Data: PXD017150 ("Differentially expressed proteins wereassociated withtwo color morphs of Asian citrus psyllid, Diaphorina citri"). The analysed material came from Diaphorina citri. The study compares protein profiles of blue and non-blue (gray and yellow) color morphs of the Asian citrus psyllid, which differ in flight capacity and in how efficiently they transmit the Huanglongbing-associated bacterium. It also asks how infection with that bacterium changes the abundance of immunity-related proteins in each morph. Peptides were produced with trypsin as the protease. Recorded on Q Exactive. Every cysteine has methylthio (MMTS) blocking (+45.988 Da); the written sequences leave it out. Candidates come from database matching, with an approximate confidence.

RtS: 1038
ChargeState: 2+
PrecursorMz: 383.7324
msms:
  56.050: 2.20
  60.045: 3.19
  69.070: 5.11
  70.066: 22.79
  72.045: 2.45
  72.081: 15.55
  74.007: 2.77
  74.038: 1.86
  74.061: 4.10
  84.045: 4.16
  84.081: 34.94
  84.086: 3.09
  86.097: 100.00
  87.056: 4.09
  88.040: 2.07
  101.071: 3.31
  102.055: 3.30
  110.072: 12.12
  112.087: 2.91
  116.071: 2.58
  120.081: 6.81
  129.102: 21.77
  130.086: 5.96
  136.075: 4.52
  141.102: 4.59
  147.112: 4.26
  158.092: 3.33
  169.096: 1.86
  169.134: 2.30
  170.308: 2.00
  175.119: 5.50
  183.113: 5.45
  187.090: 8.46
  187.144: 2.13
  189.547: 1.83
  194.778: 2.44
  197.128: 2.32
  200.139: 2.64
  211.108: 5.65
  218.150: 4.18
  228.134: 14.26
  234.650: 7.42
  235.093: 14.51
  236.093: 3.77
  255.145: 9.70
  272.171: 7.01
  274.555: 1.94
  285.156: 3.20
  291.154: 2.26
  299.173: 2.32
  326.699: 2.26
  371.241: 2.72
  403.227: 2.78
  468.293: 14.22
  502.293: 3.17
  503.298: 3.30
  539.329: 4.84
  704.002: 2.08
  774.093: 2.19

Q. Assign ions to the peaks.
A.
m/z 175.119: y1
m/z 272.171: y2
m/z 371.241: y3
m/z 468.293: y4
m/z 234.650: y4++
m/z 539.329: y5
m/z 228.134: b2
m/z 299.173: b3
m/z 158.092: y1-NH3
m/z 255.145: y2-NH3
m/z 211.108: b2-NH3
m/z 200.139: a2
m/z 141.102: internal-AP-CO
m/z 169.096: internal-AP
m/z 169.134: internal-PV-CO
m/z 197.128: internal-PV
m/z 70.066: immonium P
m/z 72.081: immonium V
m/z 86.097: immonium L/I
m/z 87.056: immonium N
m/z 112.087: immonium R-NH3

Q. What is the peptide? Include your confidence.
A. {"INAPVPR": "99%"}